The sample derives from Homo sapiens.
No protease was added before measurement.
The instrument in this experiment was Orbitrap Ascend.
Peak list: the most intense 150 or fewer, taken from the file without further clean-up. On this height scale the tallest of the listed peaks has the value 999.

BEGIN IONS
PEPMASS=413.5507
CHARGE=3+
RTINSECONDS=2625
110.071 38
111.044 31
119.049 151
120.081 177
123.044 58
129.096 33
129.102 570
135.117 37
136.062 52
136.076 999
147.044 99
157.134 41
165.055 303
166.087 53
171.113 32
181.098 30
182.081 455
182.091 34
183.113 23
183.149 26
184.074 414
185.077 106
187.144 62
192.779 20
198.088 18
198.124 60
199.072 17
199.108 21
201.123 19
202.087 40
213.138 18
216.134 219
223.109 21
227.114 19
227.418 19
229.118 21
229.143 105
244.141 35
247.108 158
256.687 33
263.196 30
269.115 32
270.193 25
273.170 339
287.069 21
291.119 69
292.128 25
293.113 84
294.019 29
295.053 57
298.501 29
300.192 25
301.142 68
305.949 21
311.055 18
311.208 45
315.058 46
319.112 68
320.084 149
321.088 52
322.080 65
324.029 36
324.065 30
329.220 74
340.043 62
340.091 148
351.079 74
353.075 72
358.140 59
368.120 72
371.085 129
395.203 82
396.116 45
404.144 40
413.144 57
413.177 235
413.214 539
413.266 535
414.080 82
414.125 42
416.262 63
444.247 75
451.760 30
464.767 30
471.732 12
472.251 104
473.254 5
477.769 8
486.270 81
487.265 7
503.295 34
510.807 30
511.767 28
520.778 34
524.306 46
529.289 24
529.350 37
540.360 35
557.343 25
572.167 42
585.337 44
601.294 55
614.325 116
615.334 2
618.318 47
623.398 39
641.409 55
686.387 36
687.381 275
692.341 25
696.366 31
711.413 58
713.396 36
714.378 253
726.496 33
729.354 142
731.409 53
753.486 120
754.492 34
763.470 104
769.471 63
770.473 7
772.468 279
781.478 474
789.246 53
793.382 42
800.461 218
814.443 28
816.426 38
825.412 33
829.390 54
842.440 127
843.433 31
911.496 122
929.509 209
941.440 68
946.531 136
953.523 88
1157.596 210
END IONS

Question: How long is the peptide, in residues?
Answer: 10 amino acid residues.

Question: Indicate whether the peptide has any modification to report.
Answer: No reportable modification.

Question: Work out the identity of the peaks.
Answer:
Imm-Y: 136.076
y1: 182.081
a7: 772.468
b6: 687.381
b2: 216.134
b7: 800.461
b8: 929.509
b8-H2O: 911.496
int. IDSR: 472.251
y2-NH3: 293.113
int. SRLE: 486.270
b4: 444.247
b3: 329.220
b2-H2O: 198.124
b3-H2O: 311.208
b9-NH3++: 520.778
y2-H2O: 292.128
b9++: 529.289
b2-NH3: 199.108
int. IDSR isotope: 473.254

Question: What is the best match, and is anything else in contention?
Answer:
* SKIDSRLEQY (confidence 0.99)

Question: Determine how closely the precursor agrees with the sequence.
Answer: By calculation the m/z is 413.5507, which means an error of 0.0 ppm.